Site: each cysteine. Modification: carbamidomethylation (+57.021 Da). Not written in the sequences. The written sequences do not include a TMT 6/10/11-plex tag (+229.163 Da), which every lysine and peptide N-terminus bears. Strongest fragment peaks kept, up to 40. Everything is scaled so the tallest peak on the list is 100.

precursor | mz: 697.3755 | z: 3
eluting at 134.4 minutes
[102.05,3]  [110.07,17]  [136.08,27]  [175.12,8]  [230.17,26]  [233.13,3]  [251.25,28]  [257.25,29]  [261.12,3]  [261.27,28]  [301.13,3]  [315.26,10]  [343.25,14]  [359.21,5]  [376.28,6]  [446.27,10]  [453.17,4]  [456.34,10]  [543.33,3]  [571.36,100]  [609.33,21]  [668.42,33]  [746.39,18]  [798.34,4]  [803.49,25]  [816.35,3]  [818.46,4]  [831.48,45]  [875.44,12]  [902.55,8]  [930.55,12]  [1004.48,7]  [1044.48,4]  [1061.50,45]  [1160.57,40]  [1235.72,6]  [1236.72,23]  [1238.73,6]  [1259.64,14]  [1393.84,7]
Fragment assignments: y1 +R = 175.12; y4 +TVA = 446.27; y5 +Y = 609.33; y6 +H = 746.39; y7 +E = 875.44; y8 +E = 1004.48; y9 +G = 1061.50; y10 +V = 1160.57; y11 +V = 1259.64; b1 +I = 343.25; b2 +L = 456.34; b3 +D = 571.36; b4 +P = 668.42; b5 +Y = 831.48; b6 +V = 930.55; y9-NH3 = 1044.48; a1 = 315.26; a5 = 803.49; a6 = 902.55; int(PY-CO) = 233.13; int(PY) = 261.12; int(HY) = 301.13; int(GEEH) = 453.17; imm E = 102.05; imm H = 110.07; imm Y = 136.08; whole tag = 230.17
First choice: ILDPYVVGEEHYTVAR
Reliability: 99%
Runners-up: nothing close
Modified residues: only the fixed ones
Chemical formula: C93[13C]4H149N22[15N]O28
Mass error: -0.0 ppm
Cleavages seen: 13 of 15
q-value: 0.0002
Measured neutral mass: 2089.105 Da
Residues the ladder does not order: T13-A15

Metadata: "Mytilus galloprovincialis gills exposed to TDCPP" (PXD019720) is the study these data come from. organism=Mytilus galloprovincialis. Recorded for this sample: run type: fraction series; material: gills; mixed conditions: control, solvent control (acetone) and TDCPP 10 µg/L at 7 and 28 days; extract: high pH reversed-phase peptide fraction; fraction: fraction 6. The enzyme used for digestion was trypsin. Instrument for these spectra: LTQ Orbitrap Elite.